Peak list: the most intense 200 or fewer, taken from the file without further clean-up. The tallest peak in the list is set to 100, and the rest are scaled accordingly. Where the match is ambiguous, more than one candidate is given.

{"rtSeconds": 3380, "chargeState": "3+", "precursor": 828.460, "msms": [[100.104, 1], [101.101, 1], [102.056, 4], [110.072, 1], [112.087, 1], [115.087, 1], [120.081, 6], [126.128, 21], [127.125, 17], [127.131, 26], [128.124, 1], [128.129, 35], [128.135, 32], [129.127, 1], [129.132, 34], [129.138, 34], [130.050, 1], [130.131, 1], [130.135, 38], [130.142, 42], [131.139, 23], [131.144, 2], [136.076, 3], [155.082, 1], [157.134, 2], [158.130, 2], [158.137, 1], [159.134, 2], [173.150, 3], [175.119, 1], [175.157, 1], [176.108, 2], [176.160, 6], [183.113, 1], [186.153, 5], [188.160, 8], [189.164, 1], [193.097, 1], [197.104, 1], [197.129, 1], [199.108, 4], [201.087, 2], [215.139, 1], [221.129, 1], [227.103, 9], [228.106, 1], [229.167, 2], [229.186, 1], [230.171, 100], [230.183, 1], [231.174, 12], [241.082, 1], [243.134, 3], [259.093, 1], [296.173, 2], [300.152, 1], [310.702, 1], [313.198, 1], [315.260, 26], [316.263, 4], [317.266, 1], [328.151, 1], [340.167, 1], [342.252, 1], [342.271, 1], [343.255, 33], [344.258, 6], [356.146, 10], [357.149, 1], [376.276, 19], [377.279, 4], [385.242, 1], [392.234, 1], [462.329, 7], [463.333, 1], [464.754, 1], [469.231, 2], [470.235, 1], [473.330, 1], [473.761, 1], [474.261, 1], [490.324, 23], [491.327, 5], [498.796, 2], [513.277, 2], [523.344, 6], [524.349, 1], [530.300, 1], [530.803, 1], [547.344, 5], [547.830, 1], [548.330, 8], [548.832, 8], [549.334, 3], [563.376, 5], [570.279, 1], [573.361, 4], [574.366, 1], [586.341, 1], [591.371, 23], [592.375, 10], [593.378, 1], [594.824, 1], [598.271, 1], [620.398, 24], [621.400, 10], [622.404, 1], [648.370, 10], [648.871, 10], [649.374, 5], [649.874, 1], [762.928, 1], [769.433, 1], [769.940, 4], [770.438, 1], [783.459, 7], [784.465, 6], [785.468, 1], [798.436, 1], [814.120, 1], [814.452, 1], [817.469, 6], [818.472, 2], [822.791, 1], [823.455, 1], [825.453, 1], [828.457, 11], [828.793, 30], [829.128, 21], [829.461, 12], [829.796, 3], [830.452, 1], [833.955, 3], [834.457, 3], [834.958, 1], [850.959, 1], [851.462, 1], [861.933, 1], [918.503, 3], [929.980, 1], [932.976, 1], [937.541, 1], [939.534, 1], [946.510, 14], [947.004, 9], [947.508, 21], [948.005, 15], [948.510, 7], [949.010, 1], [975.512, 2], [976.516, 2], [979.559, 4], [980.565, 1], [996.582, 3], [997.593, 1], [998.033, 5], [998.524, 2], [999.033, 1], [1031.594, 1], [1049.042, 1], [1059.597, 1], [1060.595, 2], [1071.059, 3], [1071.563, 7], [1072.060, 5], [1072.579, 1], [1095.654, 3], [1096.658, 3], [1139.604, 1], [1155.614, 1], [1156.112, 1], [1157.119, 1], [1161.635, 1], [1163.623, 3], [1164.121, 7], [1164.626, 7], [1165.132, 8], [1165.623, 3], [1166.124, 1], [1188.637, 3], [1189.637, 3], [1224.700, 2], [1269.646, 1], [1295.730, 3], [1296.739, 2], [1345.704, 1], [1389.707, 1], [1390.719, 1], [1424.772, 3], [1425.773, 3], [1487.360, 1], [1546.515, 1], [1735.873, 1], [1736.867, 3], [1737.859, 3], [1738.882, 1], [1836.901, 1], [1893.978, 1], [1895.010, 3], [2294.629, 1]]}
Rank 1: [TMT6plex]-IFTPEELEAEVGRYPFK[TMT6plex]
Chance of being right: 99%
Next best: none
PTMs: a TMT 6/10/11-plex tag on the N-terminus and a TMT 6/10/11-plex tag on K17
Elemental formula: C111[13C]8H181N23[15N]2O32
Explained intensity: 80%
Bond coverage: 14 of 16
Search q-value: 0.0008
Protein match: Heat shock 70 kDa protein 13 (Hspa13, Q8BM72)
Organism: Mus musculus
Residues whose order the peaks leave open: P4-E5, G12-R13
Assigned peaks:
ion	m/z
Imm-E	102.06
Imm-R-NH3	112.09
Imm-F	120.08
reporter ion	126.13
reporter ion	127.13
reporter ion	127.13
reporter ion	128.12
reporter ion	128.13
reporter ion	128.14
reporter ion	129.13
reporter ion	129.13
reporter ion	129.14
reporter ion	130.13
reporter ion	130.14
reporter ion	130.14
reporter ion	131.14
reporter ion	131.14
Imm-Y	136.08
internal TP	199.11
internal EA	201.09
internal EL-CO	215.14
internal PE	227.10
internal PE isotope	228.11
whole tag	230.17
whole tag isotope	231.17
internal EE-H2O	241.08
internal EL	243.13
internal EE	259.09
y3++	310.70
internal VGR	313.20
a1	315.26
a1 isotope	316.26
a1 2nd isotope	317.27
internal TPE	328.15
b1	343.26
b1 isotope	344.26
internal PEE	356.15
internal PEE isotope	357.15
y1	376.28
y1 isotope	377.28
y4++	392.23
a2	462.33
a2 isotope	463.33
internal PEEL	469.23
internal PEEL isotope	470.24
b2	490.32
b2 isotope	491.33
y6++	498.80
y2	523.34
y2 isotope	524.35
y7++	548.33
y7++ isotope	548.83
y7++ 2nd isotope	549.33
a3	563.38
b3-H2O	573.36
b3-H2O isotope	574.37
b3	591.37
b3 isotope	592.38
b3 2nd isotope	593.38
internal PEELE	598.27
y3	620.40
y3 isotope	621.40
y3 2nd isotope	622.40
y9++	648.37
y9++ isotope	648.87
y9++ 2nd isotope	649.37
y9++ 3rd isotope	649.87
y11++	769.43
y4	783.46
y4 isotope	784.47
y4 2nd isotope	785.47
b5	817.47
b5 isotope	818.47
p-NH3+++	822.79
p+++	828.46
p+++ isotope	828.79
p+++ 2nd isotope	829.13
p+++ 3rd isotope	829.46
y12++	833.96
y12++ isotope	834.46
y12++ 2nd isotope	834.96
b13++	850.96
b13++ isotope	851.46
b6	946.51
y6-NH3	979.56
y6-NH3 isotope	980.57
y6	996.58
y6 isotope	997.59
a7	1031.59
b7	1059.60
y16++	1071.06
y16++ isotope	1071.56
y16++ 2nd isotope	1072.06
y7	1095.65
y7 isotope	1096.66
b8	1188.64
b8 isotope	1189.64
y8	1224.70
y9	1295.73
y9 isotope	1296.74
y10	1424.77
y10 isotope	1425.77

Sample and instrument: The sample originates from Mus musculus. Sample conditions: strain: C57BL/6 background; material: tibialis anterior muscle; health: mixed: healthy and Duchenne muscular dystrophy models; time: 80 weeks of age; multiplexed genotypes: wild type, mdx, mdx52 (3 mice each); fraction: IEF fraction 54. The protein sample was treated with trypsin for digestion. The measurements used Q Exactive as the mass spectrometer and HCD for fragmentation.